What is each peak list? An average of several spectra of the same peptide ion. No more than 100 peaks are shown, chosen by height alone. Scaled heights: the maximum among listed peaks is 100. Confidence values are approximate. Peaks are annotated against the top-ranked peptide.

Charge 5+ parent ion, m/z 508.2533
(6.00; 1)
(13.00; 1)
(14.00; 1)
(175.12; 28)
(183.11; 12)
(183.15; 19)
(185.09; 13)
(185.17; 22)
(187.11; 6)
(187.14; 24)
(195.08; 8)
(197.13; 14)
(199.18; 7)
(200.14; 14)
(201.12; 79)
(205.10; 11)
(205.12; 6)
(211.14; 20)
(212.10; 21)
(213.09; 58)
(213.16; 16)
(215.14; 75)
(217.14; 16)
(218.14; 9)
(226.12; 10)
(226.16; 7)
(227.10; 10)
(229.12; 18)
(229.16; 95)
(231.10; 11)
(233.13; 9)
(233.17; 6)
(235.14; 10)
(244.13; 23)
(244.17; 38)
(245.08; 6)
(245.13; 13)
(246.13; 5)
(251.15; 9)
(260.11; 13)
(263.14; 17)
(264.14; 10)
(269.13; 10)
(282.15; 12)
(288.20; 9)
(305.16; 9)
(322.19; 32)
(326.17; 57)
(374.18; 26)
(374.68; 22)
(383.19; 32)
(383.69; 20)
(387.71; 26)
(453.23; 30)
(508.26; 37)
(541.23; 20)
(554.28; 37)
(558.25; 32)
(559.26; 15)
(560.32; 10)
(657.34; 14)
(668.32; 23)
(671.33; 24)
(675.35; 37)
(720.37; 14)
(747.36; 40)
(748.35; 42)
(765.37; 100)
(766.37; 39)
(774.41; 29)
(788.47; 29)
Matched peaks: y1 +R (175.12) | y2 +F (322.19) | y3 +M (453.23) | y4 +T (554.28) | y5 +N (668.32) | y6 +P (765.37) | y6²⁺ (383.19) | b2 +AK (200.14) | b5 +EDN (558.25) | b6 +I (671.33) | y2-NH3 (305.16) | y4-NH3²⁺ (269.13) | y6-H2O (747.36) | y6-NH3 (748.35) | y6-H2O²⁺ (374.18) | y6-NH3²⁺ (374.68) | b2-NH3 (183.11) | b5-NH3 (541.23) | p⁵⁺ (508.26) | y6²⁺ M+1 (383.69) | b5 M+1 (559.26) | y6 M+1 (766.37)
Putative peptide: AKEDNIEMQGTVLETLPNTMFR, probability 90%
PTMs: none
Molecular formula: C108H177N29O37S2
Theoretical neutral mass: 2536.2302 Da
Protein's organism: Escherichia coli
Order not fixed by the main ion series: A1-K2, E3-N5, E7-L16

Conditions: The sample is from Escherichia coli. The method of fragmentation was HCD.